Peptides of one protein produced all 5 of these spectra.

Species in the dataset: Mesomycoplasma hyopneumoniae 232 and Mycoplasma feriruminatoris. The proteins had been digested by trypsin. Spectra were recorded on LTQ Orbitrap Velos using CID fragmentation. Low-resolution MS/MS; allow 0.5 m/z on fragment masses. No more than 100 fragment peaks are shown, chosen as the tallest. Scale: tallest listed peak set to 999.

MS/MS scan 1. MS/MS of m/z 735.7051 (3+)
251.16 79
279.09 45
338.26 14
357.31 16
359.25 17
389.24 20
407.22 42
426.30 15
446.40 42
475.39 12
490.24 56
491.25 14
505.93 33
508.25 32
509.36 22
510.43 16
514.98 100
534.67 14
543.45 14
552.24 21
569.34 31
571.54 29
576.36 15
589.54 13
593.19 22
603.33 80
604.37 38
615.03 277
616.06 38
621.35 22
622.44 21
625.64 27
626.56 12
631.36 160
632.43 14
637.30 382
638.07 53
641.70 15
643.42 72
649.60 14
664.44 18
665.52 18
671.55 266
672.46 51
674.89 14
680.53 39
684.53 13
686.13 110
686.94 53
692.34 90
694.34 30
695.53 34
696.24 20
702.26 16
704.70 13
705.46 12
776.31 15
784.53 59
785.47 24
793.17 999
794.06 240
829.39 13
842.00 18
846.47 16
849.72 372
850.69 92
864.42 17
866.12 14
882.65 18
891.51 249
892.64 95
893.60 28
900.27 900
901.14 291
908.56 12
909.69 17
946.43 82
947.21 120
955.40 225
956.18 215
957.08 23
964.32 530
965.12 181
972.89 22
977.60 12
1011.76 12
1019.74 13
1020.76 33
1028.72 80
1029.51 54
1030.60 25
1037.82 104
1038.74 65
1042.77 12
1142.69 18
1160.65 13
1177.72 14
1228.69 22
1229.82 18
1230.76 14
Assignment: MFQTINEISIHPELYNQK
Match confidence: very high, 99%
Explained peaks:
251.16 a2
279.09 b2
407.22 b3
446.40 y7++
490.24 b4-H2O
491.25 b4-H2O iso1
508.25 b4
514.98 y8++
552.24 y4
571.54 y9++
603.33 b5-H2O
615.03 y10++
621.35 b5
637.30 y16-H2O+++
671.55 y11++
692.34 y17+++
793.17 y13++
849.72 y14++
891.51 y7
892.64 y7 iso1
900.27 y15++
964.32 y16++
1028.72 y8 or y17-H2O++
1037.82 y17++
1228.69 y10
1229.82 y10 iso1

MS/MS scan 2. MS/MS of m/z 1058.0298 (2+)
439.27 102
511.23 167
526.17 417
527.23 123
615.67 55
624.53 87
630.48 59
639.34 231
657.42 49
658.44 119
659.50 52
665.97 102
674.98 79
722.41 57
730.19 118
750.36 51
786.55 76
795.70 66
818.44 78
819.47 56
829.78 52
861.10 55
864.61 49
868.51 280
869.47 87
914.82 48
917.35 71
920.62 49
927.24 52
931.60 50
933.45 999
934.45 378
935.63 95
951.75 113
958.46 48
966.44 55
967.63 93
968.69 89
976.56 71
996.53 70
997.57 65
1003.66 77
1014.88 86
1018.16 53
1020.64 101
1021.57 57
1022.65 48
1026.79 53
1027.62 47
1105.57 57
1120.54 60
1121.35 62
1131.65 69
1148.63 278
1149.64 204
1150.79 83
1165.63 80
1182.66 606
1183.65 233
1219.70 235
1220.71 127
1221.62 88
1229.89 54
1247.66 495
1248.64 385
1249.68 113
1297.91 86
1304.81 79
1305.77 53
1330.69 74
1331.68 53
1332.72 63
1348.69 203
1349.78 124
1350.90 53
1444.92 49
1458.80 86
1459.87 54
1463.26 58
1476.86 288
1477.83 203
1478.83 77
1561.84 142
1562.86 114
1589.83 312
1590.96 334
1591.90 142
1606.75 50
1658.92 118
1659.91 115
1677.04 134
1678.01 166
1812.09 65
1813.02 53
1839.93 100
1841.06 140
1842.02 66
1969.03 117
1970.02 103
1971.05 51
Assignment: RLLQFC[Carbamidomethyl]DSQVTQISYEK
Match confidence: very high, 99%
Explained peaks:
439.27 y3
511.23 b4
526.17 y4
527.23 y4 iso1
624.53 b10++
630.48 a5
639.34 y5
658.44 b5
659.50 b5 iso1
750.36 y6-NH3
818.44 b6
868.51 y7
869.47 y7 iso1
933.45 b7
934.45 b7 iso1
967.63 y8
1020.64 b8
1021.57 b8 iso1
1120.54 a9
1131.65 b9-NH3
1148.63 b9
1149.64 b9 iso1
1165.63 y10-NH3
1182.66 y10
1183.65 y10 iso1
1219.70 a10
1247.66 b10
1248.64 b10 iso1
1330.69 b11-H2O
1348.69 b11
1349.78 b11 iso1
1458.80 b12-H2O
1476.86 b12
1477.83 b12 iso1
1561.84 a13
1589.83 b13
1590.96 b13 iso1
1658.92 b14-H2O
1659.91 b14-H2O iso1
1839.93 b15
1841.06 b15 iso1
1969.03 b16
1970.02 b16 iso1

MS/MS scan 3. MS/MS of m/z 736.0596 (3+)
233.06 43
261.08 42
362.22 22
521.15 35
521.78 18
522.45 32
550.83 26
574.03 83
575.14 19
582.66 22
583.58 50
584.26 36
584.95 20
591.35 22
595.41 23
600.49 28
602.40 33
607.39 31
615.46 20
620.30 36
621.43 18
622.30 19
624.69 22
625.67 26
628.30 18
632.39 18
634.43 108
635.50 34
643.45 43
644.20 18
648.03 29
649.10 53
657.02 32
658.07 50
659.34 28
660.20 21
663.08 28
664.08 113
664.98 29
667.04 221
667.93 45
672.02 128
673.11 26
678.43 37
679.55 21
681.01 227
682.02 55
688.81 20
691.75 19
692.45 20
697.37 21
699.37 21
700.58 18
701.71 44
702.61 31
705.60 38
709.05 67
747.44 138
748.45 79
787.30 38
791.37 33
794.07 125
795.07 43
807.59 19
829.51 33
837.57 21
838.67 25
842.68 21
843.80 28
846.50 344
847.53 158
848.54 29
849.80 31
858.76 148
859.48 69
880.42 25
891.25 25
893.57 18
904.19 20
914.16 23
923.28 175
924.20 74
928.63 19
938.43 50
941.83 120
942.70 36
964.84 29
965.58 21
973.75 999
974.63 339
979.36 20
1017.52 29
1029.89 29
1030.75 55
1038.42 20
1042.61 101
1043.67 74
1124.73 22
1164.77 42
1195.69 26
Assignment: FLTEEIFHM[Oxidation]PVVIINYPK
Match confidence: very high, 99%
Explained peaks:
362.22 b3
521.15 y4
574.03 b9-H2O++
595.41 y10++
620.30 b5
621.43 b5 iso1
634.43 y5
635.50 y5 iso1
664.08 y11++
672.02 b11-H2O++
681.01 b11++
747.44 y6
748.45 y6 iso1
794.07 y13++
846.50 y7
847.53 y7 iso1
858.76 y14++
880.42 b7
923.28 y15++
973.75 y16++
1017.52 b8
1042.61 y9
1043.67 y9 iso1

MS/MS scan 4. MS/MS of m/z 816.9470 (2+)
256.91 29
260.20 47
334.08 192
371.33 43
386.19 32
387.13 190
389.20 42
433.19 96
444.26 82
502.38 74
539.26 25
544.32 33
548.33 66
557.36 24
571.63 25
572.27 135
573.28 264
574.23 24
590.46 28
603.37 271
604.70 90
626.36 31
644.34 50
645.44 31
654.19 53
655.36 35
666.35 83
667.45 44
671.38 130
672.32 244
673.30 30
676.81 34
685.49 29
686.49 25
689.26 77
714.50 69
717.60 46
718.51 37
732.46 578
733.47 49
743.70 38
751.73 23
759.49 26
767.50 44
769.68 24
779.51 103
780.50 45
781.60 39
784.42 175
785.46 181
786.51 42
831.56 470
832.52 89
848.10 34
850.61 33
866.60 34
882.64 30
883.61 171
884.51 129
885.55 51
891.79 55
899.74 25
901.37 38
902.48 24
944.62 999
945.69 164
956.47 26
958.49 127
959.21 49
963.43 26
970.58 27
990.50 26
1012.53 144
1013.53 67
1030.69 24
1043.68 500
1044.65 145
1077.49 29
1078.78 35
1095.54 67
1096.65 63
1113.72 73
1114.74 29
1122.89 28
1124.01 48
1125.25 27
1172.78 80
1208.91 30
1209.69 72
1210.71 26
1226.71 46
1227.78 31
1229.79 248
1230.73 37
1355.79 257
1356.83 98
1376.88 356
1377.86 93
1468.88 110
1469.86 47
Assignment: QQFGEVLVETLEIK
Match confidence: very high, 99%
Explained peaks:
260.20 y2
371.33 y3-H2O
386.19 b3-H2O
387.13 b3-NH3
389.20 y3
433.19 a4
444.26 b4-NH3
502.38 y4
572.27 b5-H2O
573.28 b5-NH3
574.23 b5-NH3 iso1
603.37 y5
671.38 b6-H2O
672.32 b6-NH3
673.30 b6-NH3 iso1
714.50 y6-H2O
732.46 y6
733.47 y6 iso1
784.42 b7-H2O
785.46 b7-NH3
786.51 b7-NH3 iso1
831.56 y7
832.52 y7 iso1
883.61 b8-H2O
944.62 y8
945.69 y8 iso1
1012.53 b9-H2O
1030.69 b9
1043.68 y9
1044.65 y9 iso1
1172.78 y10
1226.71 b11-H2O
1229.79 y11
1230.73 y11 iso1
1355.79 b12-H2O
1356.83 b12-H2O iso1
1376.88 y12
1377.86 y12 iso1
1468.88 b13-H2O

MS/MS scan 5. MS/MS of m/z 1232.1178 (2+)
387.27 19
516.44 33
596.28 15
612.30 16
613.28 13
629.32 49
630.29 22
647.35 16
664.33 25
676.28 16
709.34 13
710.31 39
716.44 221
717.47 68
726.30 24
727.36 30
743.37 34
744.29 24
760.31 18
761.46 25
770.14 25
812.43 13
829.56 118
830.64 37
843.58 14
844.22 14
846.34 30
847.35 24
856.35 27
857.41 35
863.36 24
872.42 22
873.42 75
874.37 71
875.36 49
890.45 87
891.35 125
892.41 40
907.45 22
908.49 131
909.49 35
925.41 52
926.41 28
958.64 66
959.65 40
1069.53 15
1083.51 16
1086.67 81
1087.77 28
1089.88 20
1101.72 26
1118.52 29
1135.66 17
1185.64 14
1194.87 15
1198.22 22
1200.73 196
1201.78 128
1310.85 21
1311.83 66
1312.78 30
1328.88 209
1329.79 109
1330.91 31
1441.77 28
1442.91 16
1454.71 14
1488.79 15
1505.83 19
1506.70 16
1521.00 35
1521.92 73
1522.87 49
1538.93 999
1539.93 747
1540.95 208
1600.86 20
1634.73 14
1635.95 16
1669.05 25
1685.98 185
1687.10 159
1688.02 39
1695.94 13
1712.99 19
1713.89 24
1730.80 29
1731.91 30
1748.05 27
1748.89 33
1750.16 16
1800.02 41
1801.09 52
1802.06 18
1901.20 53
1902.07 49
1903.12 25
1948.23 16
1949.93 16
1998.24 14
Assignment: GNNYNTNFPIQNQEISLEVLR
Match confidence: very high, 99%
Explained peaks:
516.44 y4
629.32 y5
630.29 y5 iso1
647.35 b6-NH3
664.33 b6
716.44 y6
717.47 y6 iso1
760.31 b7-H2O
770.14 y13++
829.56 y7
830.64 y7 iso1
907.45 b8-H2O
908.49 b8-NH3
909.49 b8-NH3 iso1
925.41 b8
926.41 b8 iso1
958.64 y8
959.65 y8 iso1
1086.67 y9
1087.77 y9 iso1
1118.52 b10-NH3
1200.73 y10
1201.78 y10 iso1
1310.85 y11-H2O
1311.83 y11-NH3
1312.78 y11-NH3 iso1
1328.88 y11
1329.79 y11 iso1
1441.77 y12
1442.91 y12 iso1
1521.00 y13-H2O
1521.92 y13-NH3
1522.87 y13-NH3 iso1
1538.93 y13
1539.93 y13 iso1
1669.05 y14-NH3
1685.98 y14
1687.10 y14 iso1
1730.80 b15-NH3
1731.91 b15-NH3 iso1
1800.02 y15
1801.09 y15 iso1
1901.20 y16
1902.07 y16 iso1

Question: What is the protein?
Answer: Asparagine--tRNA ligase (asnS, Q600N9, Mesomycoplasma hyopneumoniae).

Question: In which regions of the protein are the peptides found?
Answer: MFQTINEISIHPELYNQK (1-18), QQFGEVLVETLEIK (85-98), GNNYNTNFPIQNQEISLEVLR (99-119), RLLQFCDSQVTQISYEK (281-297), FLTEEIFHMPVVIINYPK (327-344).

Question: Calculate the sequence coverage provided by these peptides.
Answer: Of the 449 residues in the protein, the peptides cover 88, or 20%.